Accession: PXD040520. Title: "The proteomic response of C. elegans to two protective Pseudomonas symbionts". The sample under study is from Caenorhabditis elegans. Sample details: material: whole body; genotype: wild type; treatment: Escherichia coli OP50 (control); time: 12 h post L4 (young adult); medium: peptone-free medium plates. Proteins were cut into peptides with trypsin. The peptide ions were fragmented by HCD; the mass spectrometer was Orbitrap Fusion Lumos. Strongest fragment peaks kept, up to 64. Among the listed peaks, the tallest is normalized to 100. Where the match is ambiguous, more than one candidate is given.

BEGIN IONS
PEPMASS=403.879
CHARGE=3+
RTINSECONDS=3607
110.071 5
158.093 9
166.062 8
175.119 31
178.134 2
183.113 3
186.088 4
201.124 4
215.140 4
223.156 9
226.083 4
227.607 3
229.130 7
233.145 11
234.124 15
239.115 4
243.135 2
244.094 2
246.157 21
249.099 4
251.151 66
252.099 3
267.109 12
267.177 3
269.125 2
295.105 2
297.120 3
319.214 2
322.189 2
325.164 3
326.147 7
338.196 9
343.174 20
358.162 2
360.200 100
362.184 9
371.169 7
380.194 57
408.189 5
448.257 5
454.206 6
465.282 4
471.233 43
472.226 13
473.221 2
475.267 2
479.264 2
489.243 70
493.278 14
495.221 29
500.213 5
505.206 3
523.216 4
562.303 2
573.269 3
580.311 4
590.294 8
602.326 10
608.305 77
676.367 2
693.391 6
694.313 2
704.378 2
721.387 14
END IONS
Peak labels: 175.12 y1; 246.16 y2; 360.20 y3; 489.24 y4; 602.33 y5; 251.15 b2; 380.19 b3; 493.28 b4; 608.31 b5; 721.39 b6; 158.09 y1-NH3; 229.13 y2-NH3; 343.17 y3-NH3; 471.23 y4-H2O; 362.18 b3-H2O; 475.27 b4-H2O; 590.29 b5-H2O; 223.16 a2; 465.28 a4; 580.31 a5; 693.39 a6; 186.09 int NA; 215.14 int EL-CO; 226.08 int EN-H2O; 239.12 int HE-CO; 243.14 int EL; 244.09 int EN; 249.10 int HE-H2O; 267.11 int HE; 358.16 int ELD; 495.22 int HELD; 110.07 imm H
Top candidate: LHELDLENAR
How sure: 0.99
Not ruled out: nothing close
Modifications: none | Calculated monoisotopic mass: 1208.6149 Da | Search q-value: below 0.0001 | From protein: Paramyosin (unc-15, P10567) | Residues: 450-459 | Species: Caenorhabditis elegans | Neutral mass: 1208.615 Da